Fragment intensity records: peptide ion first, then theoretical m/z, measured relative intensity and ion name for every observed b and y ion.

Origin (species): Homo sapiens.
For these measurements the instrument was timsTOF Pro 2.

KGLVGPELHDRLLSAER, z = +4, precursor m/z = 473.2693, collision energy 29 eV
375.1987 80 <y3>
422.7536 76 <y7++>
455.2976 30 <b5>
466.2716 32 <b9++>
480.2671 61 <y8++>
548.7965 44 <y9++>
552.3504 14 <b6>
575.3148 100 <y5>
605.3386 57 <y10++>
669.8599 39 <y11++>
688.3988 52 <y6>
718.3862 69 <y12++>
796.4312 74 <y14++>

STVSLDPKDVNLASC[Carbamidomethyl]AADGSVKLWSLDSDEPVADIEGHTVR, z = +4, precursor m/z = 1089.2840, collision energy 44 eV
274.1874 59 <y2>
375.2350 56 <y3>
499.2567 48 <y9++>
569.3154 62 <y5>
597.3173 100 <y11++>
603.2985 79 <b6>
661.8386 38 <y12++>
670.8564 46 <b13++>
926.4690 20 <y8>
997.5062 52 <y9>
1258.1285 18 <b24++>
1301.6445 64 <b25++>
1348.6617 71 <y25++>
1384.1803 62 <y26++>
1459.2161 39 <b28++>
1581.2509 39 <b30++>

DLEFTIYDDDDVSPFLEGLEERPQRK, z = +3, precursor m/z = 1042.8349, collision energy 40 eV
229.1183 66 <b2>
358.1609 28 <b3>
505.2293 68 <b4>
606.2770 27 <b5>
621.3335 11 <y10++>
719.3610 89 <b6>
799.9361 54 <y13++>
843.4521 24 <y14++>
892.9863 37 <y15++>
1008.0132 55 <y17++>
1065.5267 33 <y18++>
1123.0402 12 <y19++>
1204.5719 100 <y20++>
1261.1139 62 <y21++>
1311.6377 26 <y22++>
1385.1720 24 <y23++>
1441.6006 62 <b12>

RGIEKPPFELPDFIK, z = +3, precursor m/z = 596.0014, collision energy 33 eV
341.2057 100 <b6++>
456.2565 25 <b4>
584.3297 31 <b10++>
584.3515 56 <b5>
681.4042 28 <b6>
690.3695 31 <b12++>
1105.5928 11 <y9>

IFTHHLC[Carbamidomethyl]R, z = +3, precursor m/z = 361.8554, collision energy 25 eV
293.1499 29 <y4++>
335.1496 49 <y2>
361.6794 17 <y5++>
412.2032 26 <y6++>
448.2337 71 <y3>
485.7374 26 <y7++>
499.2664 6 <b4>
585.2926 100 <y4>
722.3515 24 <y5>
823.3992 6 <y6>

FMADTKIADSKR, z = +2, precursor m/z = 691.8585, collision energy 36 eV
279.1162 89 <b2>
303.2139 35 <y2>
390.2459 67 <y3>
505.2729 51 <y4>
566.2279 18 <b5>
576.3100 95 <y5>
689.3940 100 <y6>
807.4069 42 <b7>
817.4890 79 <y7>
918.5367 84 <y8>
1033.5636 35 <y9>
1104.6007 49 <y10>
1235.6412 65 <y11>

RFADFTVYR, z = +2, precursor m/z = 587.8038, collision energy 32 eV
375.2139 41 <b3>
437.2507 41 <y3>
490.2408 100 <b4>
685.3668 13 <y5>
800.3937 33 <y6>
837.4254 12 <b7>
871.4308 43 <y7>
1018.4993 64 <y8>

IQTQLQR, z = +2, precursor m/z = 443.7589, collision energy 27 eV
242.1499 4 <b2>
303.1775 18 <y2>
343.1976 11 <b3>
416.2616 14 <y3>
544.3202 29 <y4>
645.3679 100 <y5>
773.4265 13 <y6>

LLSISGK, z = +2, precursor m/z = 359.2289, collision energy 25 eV
227.1754 31 <b2>
291.1663 90 <y3>
314.2074 48 <b3>
404.2504 40 <y4>
491.2824 100 <y5>
604.3665 47 <y6>

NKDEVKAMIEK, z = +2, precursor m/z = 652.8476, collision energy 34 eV
358.1721 21 <b3>
389.2395 23 <y3>
487.2147 92 <b4>
520.2800 23 <y4>
586.2831 48 <b5>
591.3171 52 <y5>
714.3781 63 <b6>
719.4120 88 <y6>
785.4152 79 <b7>
818.4804 98 <y7>
916.4557 50 <b8>
947.5230 88 <y8>
1029.5398 21 <b9>
1062.5499 100 <y9>
1158.5823 85 <b10>

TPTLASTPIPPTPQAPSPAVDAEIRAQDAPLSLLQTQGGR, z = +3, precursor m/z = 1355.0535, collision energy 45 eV
413.2395 24 <b4>
484.2766 29 <b5>
646.3267 12 <y6>
672.3563 6 <b7>
882.4931 20 <b9>
1177.6464 14 <b12>
1247.1565 20 <y24++>
1295.6829 23 <y25++>
1354.7163 5 <b27++>
1355.7278 100 <y13>
1443.7571 7 <y28++>
1696.4021 26 <y33++>

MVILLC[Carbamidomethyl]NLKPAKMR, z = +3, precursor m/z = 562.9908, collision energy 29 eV
231.1162 44 <b2>
344.2002 17 <b3>
434.2544 8 <y3>
457.2843 39 <b4>
479.2867 67 <y8++>
505.2915 43 <y4>
559.3021 36 <y9++>
570.3683 8 <b5>
602.3443 100 <y5>
615.8441 53 <y10++>
672.3862 53 <y11++>
728.9282 33 <y12++>
730.4393 37 <y6>
778.4624 9 <y13++>
843.5233 49 <y7>
957.5662 9 <y8>
1117.5969 14 <y9>
1230.6809 41 <y10>

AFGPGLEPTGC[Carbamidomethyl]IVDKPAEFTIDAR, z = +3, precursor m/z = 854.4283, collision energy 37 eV
246.1561 62 <y2>
276.1343 44 <b3>
361.1830 25 <y3>
474.2671 9 <y4>
543.2925 67 <b6>
574.3090 44 <y10++>
575.3148 9 <y5>
631.8224 44 <y11++>
672.3351 43 <b7>
722.3832 34 <y6>
846.4247 71 <y15++>
870.4356 11 <b9>
896.9485 44 <y16++>
945.4749 100 <y17++>
1009.9962 61 <y18++>
1019.5156 68 <y9>
1066.5382 31 <y19++>
1095.0490 76 <y20++>
1143.5753 19 <y21++>
1147.6106 42 <y10>
1172.0861 29 <y22++>
1200.5718 32 <b12>
1262.6376 11 <y11>
1361.7059 9 <y12>
1474.7900 9 <y13>